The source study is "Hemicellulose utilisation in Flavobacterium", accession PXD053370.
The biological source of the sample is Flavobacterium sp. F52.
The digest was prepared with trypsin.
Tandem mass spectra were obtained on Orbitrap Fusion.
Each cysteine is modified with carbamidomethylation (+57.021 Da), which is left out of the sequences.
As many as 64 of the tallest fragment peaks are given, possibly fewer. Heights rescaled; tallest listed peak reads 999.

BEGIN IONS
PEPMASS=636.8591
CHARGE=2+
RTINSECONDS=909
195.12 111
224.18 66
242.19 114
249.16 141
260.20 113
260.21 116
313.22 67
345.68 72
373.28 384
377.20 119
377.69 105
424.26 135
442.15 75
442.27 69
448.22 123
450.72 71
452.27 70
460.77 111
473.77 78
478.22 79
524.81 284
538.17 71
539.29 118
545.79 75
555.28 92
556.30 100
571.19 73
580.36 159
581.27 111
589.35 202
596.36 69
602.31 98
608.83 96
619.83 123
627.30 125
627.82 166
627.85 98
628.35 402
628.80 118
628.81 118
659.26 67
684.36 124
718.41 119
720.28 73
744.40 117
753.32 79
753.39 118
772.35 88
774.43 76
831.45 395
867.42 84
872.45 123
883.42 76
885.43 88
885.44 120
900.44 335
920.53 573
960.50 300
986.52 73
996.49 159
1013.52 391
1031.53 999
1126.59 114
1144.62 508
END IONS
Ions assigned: y2 +IK (260.20), y3 +I (373.28), y5 +SE (589.35), y7 +NQ (831.45), y8 +E (960.50), y9 +A (1031.53), y10 +L (1144.62), b2 +KL (242.19), b3 +A (313.22), b4 +E (442.27), b5 +N (556.30), b6 +Q (684.36), b8 +SE (900.44), b8++ (450.72), b9 +I (1013.52), b10 +I (1126.59), b2-H2O (224.18), b4-H2O (424.26), b5-NH3 (539.29), b7-H2O (753.39), b7-H2O++ (377.20), b7-NH3++ (377.69), b8-NH3 (883.42), b9-NH3 (996.49), a8 (872.45), parent-H2O++ (627.85), parent-NH3++ (628.35)
ID: KLAENQSEIIK (prob. 0.99)
Molecular formula: C55H97N15O19
Precursor error: -3.8 ppm
Neutral mass: 1271.704 Da